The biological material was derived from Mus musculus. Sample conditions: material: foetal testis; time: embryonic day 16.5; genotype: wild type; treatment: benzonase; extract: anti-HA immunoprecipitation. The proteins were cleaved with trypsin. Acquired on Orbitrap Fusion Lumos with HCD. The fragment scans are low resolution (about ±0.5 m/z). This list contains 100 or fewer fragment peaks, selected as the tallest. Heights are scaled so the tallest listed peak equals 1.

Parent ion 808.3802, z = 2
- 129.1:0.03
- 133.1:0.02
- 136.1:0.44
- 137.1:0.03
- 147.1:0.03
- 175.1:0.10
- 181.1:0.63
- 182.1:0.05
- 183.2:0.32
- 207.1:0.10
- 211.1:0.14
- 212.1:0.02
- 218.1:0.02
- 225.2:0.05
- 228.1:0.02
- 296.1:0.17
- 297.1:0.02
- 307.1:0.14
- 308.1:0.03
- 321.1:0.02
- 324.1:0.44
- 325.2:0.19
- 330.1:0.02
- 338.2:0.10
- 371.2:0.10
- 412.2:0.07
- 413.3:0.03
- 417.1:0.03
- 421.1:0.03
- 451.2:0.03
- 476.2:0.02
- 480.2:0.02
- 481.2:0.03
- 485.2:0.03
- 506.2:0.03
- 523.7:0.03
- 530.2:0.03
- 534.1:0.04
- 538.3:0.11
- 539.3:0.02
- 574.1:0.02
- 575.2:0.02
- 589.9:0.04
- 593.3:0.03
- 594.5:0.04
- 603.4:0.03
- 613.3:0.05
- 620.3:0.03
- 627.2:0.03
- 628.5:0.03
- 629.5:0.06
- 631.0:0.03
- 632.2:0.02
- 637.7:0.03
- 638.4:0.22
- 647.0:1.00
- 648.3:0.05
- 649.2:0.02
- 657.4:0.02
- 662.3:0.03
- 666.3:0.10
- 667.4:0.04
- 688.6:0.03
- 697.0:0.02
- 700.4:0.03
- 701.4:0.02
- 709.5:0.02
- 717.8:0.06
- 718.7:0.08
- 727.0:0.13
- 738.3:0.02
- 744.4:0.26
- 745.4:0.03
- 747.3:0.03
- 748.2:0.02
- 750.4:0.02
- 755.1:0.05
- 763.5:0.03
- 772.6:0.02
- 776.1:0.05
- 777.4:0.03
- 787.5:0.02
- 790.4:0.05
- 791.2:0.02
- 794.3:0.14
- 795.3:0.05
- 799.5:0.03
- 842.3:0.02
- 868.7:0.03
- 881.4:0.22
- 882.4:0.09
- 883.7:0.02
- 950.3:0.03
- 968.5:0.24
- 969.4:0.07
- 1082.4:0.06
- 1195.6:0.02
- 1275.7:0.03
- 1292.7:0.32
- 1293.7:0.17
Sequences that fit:
* YC(cam)PLNSSQQSLYR	0.99
Modified residues: carbamidomethylation on C2
Elemental formula: C69H106N20O23S
Precursor error: -0.1 ppm
Cleavages seen: 11 of 12
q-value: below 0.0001
Source protein: Nanos homolog 2 (Nanos2, P60322)
Protein positions: 111-123
Taxon: Mus musculus
Measured neutral mass: 1614.746 Da
Peak annotations: 647.0 is y11 2+, 324.1 is b2, 1292.7 is y11, 968.5 is y8, 881.4 is y7, 296.1 is a2, 1293.7 is y11 iso1, 794.3 is y6 or a7, 307.1 is b2-NH3, 727.0 is y12 2+, 538.3 is y4, 338.2 is y2, 175.1 is y1, 666.3 is y5, 882.4 is y7 iso1, 969.4 is y8 iso1, 1082.4 is y9, 648.3 is b5, 667.4 is y5 iso1, 506.2 is a4, 1275.7 is y11-NH3, 451.2 is y3, 777.4 is y6-NH3, 421.1 is b3, 950.3 is b8, 620.3 is a5, 539.3 is y4 iso1, 321.1 is y2-NH3, 649.2 is b5 iso1, 1195.6 is y10